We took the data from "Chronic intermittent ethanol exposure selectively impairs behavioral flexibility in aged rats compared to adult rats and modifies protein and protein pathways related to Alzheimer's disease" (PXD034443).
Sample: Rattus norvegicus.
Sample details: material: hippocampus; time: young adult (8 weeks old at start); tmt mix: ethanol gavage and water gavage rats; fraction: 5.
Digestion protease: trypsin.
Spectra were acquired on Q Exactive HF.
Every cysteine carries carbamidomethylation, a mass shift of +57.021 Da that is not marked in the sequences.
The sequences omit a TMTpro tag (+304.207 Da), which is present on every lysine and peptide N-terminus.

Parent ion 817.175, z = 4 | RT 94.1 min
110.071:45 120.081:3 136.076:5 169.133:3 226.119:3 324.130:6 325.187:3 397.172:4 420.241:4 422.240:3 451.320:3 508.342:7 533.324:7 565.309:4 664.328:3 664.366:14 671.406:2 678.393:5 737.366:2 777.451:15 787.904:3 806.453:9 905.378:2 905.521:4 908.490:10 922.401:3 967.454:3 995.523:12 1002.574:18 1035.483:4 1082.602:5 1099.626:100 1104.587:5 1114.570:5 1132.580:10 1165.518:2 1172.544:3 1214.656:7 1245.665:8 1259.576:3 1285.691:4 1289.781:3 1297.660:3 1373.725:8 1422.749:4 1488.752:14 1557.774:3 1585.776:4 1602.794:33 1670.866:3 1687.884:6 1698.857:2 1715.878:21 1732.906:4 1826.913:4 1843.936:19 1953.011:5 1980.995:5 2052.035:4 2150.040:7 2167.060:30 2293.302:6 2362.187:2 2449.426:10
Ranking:
- DLMLMSHLQDNIQHADPPVQILYNR - 99%
Chemical formula: C137[13C]7H230N38[15N]2O42S2; Calculated monoisotopic mass: 3264.6708 Da; Bond coverage: 21 of 24; Measured neutral mass: 3264.671 Da; Order not shown by the fragments: L22-R25
Matched peaks: 1099.626 -> y9, 110.071 -> H immonium, 1602.794 -> b11, 2167.060 -> b16, 1715.878 -> b12, 1843.936 -> b13, 1002.574 -> y8, 777.451 -> b4, 664.366 -> b3, 1488.752 -> b10, 995.523 -> b6, 1132.580 -> b7, 908.490 -> b5, 806.453 -> y6, 1245.665 -> b8, 1373.725 -> b9, 533.324 -> b2, 2150.040 -> b16-NH3, 1214.656 -> y10, 324.130 -> internal-HAD, 1687.884 -> a12, 1114.570 -> b7-H2O, 1082.602 -> y9-NH3, 1953.011 -> a14, 1980.995 -> b14, 1104.587 -> a7, 678.393 -> y5, 136.076 -> Y immonium, 1826.913 -> b13-NH3, 565.309 -> y4, 905.521 -> y7, 1422.749 -> y12, 420.241 -> b1, 1285.691 -> y11, 2052.035 -> b15, 1585.776 -> b11-NH3, 325.187 -> internal-PVQ, 422.240 -> internal-PPVQ, 1698.857 -> b12-NH3